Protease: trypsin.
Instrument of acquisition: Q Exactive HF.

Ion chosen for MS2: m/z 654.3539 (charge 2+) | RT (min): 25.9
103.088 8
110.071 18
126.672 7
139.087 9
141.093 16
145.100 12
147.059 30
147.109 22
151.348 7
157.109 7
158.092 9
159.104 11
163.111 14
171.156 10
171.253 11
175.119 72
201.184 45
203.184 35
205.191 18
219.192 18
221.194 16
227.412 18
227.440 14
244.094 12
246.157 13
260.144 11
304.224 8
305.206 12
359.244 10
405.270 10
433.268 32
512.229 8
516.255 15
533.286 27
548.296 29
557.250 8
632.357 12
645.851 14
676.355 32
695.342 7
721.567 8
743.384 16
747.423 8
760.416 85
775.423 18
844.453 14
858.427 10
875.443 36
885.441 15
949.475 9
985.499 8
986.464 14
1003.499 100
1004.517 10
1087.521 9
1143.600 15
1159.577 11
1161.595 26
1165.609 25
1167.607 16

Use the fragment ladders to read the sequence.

The uncharged mass of the precursor at m/z 654.3539 (2+) is 1306.693 Da.

Reading the y ions from the C-terminus, with water plus a proton (19.018) as the start:
y1 175.119: +156.101 = R
y2 246.157: +71.038 = A
y3 359.244: +113.087 = L/I
y(n) 533.286: +174.042 = an unresolved gap
y(n) 632.357: +99.071 = V
y(n) 760.416: +128.059 = Q
y(n) 875.443: +115.027 = D
Interval from the last y ion to the full peptide (MH+): 432.26 = Q with the terminal +304.21

b ladder, read from the N-terminal end, beginning with a proton (1.007):
b1 433.268: +432.261 = Q with the terminal +304.21
b2 548.296: +115.028 = D
b3 676.355: +128.059 = Q
b4 775.423: +99.068 = V
b(n) 949.475: +174.052 = a mass that would fit S + S
What is left from the last b ion to MH+ less water: 340.21 = an unresolved gap

Combined: [iTRAQ8plex]-QDQV[174.052 Da]LAR. These steps give only the mass of each gap. L is written for L/I.

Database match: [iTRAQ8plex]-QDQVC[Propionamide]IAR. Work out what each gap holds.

- C[Propionamide]: calculated 174.046, observed 174.052
Its calculated mass is 1306.697 Da, and the precursor gives 1306.693.

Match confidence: 90%
Assigned peaks: y6+ at 760.416 | y1+ at 175.119 | y7+ at 875.443 | b3+ at 676.355 | b1+ at 433.268 | b2+ at 548.296 | y4+ at 533.286 | b4+ at 775.423 | y6-NH3+ at 743.384 | y4-NH3+ at 516.255 | precursor-NH3++ at 645.851 | y2+ at 246.157 | y5+ at 632.357 | a1+ at 405.270 | y7-NH3+ at 858.427 | y3+ at 359.244 | b5+ at 949.475 | y1-NH3+ at 158.092 | y1-H2O+ at 157.109